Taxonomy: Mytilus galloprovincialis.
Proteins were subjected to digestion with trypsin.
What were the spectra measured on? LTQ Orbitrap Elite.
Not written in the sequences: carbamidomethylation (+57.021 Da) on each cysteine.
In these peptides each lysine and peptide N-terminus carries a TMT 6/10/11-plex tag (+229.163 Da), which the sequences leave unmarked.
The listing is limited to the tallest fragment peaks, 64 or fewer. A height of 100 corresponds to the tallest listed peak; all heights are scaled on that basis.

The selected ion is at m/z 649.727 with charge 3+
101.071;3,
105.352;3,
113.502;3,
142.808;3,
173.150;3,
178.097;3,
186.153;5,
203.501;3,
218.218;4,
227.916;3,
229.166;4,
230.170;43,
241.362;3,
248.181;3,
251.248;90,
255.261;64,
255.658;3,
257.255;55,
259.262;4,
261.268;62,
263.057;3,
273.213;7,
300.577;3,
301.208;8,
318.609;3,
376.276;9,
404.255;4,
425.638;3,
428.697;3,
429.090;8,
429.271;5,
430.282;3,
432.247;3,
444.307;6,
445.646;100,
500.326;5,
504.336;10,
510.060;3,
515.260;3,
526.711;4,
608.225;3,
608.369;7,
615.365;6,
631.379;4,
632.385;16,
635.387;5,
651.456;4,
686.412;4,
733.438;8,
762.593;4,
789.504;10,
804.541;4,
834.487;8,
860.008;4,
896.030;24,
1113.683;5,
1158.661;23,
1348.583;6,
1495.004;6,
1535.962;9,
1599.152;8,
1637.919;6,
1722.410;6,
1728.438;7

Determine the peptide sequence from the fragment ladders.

Neutral mass 1946.159 Da (precursor m/z 649.727, 3+).

y series from the C-terminal end, starting value H2O + H+ (19.018):
y1 376.276: +357.258 = K(+229.16)
y2 504.336: +128.060 = Q
y3 632.385: +128.049 = Q
y4 733.438: +101.053 = T
y5 834.487: +101.049 = T
y? 1158.661: +324.174 = residues left unassigned
Delta (MH+ - last y): 788.51 = residues left unassigned

The b ions, taken from the N-terminus, build up from a proton (1.007):
b1 301.208: +300.201 = A with the terminal +229.16
b2 432.247: +131.039 = M
b3 789.504: +357.257 = K(+229.16)
b? 1113.683: +324.179 = residues left unassigned

That gives AMK{324.179}TTQQK; these steps do not settle the rest.

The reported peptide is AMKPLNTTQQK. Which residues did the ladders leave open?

PLN weighs 324.180, for the gap of 324.179.
The peptide's calculated mass is 1946.159 Da.

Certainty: 99%
Fragment matches: 230.17 is intact tag, 1158.66 is y8, 632.39 is y3, 504.34 is y2, 789.50 is b3, 376.28 is y1, 834.49 is y5, 733.44 is y4, 301.21 is b1, 273.21 is a1, 615.37 is y3-NH3, 1113.68 is b6, 500.33 is b5++, 404.26 is a2, 432.25 is b2, 101.07 is Imm-Q